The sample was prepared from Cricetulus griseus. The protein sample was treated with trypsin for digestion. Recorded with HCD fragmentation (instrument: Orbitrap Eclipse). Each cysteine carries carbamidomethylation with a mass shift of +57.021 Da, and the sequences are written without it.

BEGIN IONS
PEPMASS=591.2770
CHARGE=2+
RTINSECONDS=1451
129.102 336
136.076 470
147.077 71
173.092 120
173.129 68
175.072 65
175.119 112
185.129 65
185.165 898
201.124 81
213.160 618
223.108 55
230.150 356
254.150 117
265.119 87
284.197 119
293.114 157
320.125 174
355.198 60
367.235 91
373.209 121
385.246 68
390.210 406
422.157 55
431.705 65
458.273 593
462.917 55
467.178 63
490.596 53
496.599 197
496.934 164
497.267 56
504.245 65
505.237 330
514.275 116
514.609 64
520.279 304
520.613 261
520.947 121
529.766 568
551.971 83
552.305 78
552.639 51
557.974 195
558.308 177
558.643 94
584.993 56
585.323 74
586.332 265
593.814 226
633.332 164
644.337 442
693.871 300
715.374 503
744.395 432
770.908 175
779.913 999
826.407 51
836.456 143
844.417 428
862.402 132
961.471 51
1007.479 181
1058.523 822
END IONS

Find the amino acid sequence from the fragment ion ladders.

The precursor sits at m/z 591.2770 with charge 2+, so the neutral mass is 1180.539 Da.

From a start of water plus a proton (19.018), the y ions read from the C-terminal end:
y1 175.119: +156.101 = R
y ion 458.273: +283.154 = an unassigned stretch
y ion 586.332: +128.059 = Q
y ion 715.374: +129.042 = E
y ion 844.417: +129.043 = E
y ion 1007.479: +163.062 = Y
How far from the last y ion to MH+? 174.07 = possibly S + S

b series, read from the N-terminus, beginning at a proton (1.007):
b2 175.072: +174.065 = possibly S + S
b4 467.178: +292.106 = a gap that may be E + Y (this step gives no order)

So far the sequence reads <174.065>YEEQ<283.154>R, with masses in place of the unread parts.

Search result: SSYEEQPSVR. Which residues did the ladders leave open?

174.065 Da is SS, whose residues add up to 174.064.
283.154 Da is PSV, whose residues add up to 283.153.
Whole peptide: calculated 1180.536 Da, measured 1180.539.

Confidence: 0.99
Matched peaks:
136.076	Imm-Y
147.077	a2
175.072	b2
175.119	y1
320.125	b3-H2O
422.157	internal YEE
458.273	y4
467.178	b4
504.245	y8²⁺
586.332	y5
715.374	y6
826.407	y7-H2O
844.417	y7
1007.479	y8